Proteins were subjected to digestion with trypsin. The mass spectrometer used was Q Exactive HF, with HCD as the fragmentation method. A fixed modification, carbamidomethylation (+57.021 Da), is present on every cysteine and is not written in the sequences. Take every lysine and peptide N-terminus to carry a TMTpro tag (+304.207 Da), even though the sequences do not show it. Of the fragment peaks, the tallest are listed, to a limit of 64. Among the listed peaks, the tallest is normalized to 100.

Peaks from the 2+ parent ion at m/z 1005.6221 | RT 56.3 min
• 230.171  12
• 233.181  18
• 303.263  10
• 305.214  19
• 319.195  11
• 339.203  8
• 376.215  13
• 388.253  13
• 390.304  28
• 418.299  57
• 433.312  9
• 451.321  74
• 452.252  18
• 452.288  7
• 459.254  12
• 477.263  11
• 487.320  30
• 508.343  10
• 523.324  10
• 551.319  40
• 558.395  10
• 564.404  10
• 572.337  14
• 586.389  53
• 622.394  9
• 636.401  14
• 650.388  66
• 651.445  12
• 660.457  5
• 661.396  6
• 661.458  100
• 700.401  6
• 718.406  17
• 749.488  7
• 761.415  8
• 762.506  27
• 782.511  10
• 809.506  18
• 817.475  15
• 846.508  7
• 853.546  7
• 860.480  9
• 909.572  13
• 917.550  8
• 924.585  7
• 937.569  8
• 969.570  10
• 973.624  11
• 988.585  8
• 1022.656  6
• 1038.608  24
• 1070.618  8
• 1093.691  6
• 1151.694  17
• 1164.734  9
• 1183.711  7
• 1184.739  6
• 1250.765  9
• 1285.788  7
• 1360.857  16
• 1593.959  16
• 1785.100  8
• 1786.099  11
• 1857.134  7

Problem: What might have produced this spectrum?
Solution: M[+15.9949]VVPVAALFTPLK, probability 99%

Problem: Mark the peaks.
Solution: [(305.214, "tag ion"), (339.203, "PVAA internal"), (433.312, "y1-H2O"), (451.321, "y1"), (452.252, "b1"), (452.288, "PVAAL internal"), (487.320, "b2-CH4SO"), (523.324, "a2"), (551.319, "b2"), (564.404, "y2"), (586.389, "b3-CH4SO"), (622.394, "a3"), (650.388, "b3"), (661.458, "y3"), (762.506, "y4"), (782.511, "b5-CH4SO"), (846.508, "b5"), (853.546, "b6-CH4SO"), (909.572, "y5"), (917.550, "b6"), (924.585, "b7-CH4SO"), (973.624, "prec-CH4SO(2+)"), (988.585, "b7"), (1022.656, "y6"), (1093.691, "y7"), (1164.734, "y8"), (1184.739, "b9-CH4SO"), (1285.788, "b10-CH4SO"), (1360.857, "y10")]

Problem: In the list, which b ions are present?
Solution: b1, b2, b3, b5, b6 and b7.

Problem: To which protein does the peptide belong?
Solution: Protein transport protein Sec23A (SEC23A, Q15436), residues 34 to 46.